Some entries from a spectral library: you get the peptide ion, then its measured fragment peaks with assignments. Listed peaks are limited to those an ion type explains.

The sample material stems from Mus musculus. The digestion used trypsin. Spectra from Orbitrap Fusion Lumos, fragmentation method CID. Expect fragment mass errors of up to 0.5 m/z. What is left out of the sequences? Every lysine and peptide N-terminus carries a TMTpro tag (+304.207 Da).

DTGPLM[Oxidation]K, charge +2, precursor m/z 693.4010
420.15	637	b1
451.23	310	y1
675.38	262	b4
684.46	999	precursor-H2O++
935.40	230	b6
966.52	578	y6
Confidence: 0.99

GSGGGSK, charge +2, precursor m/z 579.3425
362.15	206	b1
434.15	183	y1-NH3
449.18	229	b2
451.21	321	y1
506.34	136	b3
538.26	165	y2
570.31	999	precursor-H2O++
595.28	116	y3
620.37	117	b5
652.32	169	y4
707.33	182	b6
709.44	388	y5
796.42	349	y6
Confidence: 0.99